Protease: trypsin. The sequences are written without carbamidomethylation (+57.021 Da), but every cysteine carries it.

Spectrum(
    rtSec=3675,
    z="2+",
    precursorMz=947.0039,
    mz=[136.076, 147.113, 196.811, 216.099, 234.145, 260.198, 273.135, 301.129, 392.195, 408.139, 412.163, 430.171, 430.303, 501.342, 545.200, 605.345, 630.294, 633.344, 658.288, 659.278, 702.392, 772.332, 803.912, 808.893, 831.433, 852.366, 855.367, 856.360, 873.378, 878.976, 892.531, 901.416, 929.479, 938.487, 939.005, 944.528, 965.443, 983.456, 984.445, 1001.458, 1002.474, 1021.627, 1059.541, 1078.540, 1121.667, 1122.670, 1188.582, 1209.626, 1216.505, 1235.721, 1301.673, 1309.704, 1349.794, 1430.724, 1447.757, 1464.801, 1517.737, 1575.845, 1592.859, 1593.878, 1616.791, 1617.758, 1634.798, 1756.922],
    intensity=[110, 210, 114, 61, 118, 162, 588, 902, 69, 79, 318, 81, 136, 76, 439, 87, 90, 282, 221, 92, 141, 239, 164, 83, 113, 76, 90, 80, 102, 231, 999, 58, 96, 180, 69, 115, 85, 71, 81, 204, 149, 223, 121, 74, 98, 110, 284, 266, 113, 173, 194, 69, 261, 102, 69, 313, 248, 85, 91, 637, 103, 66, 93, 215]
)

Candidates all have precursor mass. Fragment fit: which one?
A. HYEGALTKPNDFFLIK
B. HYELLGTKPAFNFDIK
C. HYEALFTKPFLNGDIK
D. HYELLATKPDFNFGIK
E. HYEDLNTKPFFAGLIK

E
Tally of matched b and y ions: 5 for A, 5 for B, 5 for C, 5 for D and 15 for E.

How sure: 0.99
Peak identities: 147.113 -> y(1); 260.198 -> y(2); 430.303 -> y(4); 501.342 -> y(5); 892.531 -> y(8); 1121.667 -> y(10); 1235.721 -> y(11); 1592.859 -> y(14); 301.129 -> b(2); 430.171 -> b(3); 545.200 -> b(4); 658.288 -> b(5); 772.332 -> b(6); 873.378 -> b(7); 1001.458 -> b(8); 1575.845 -> y(14)-17; 412.163 -> b(3)-18; 855.367 -> b(7)-18; 856.360 -> b(7)-17; 983.456 -> b(8)-18; 984.445 -> b(8)-17; 1616.791 -> b(14)-17; 808.893 -> b(14)-17(2+); 273.135 -> a(2); 630.294 -> a(5); 938.487 -> parent-17(2+); 216.099 -> int. NT; 392.195 -> int. PFF; 408.139 -> int. YED; 633.344 -> int. PFFAGL; 136.076 -> Y immonium; 1122.670 -> y(10) iso1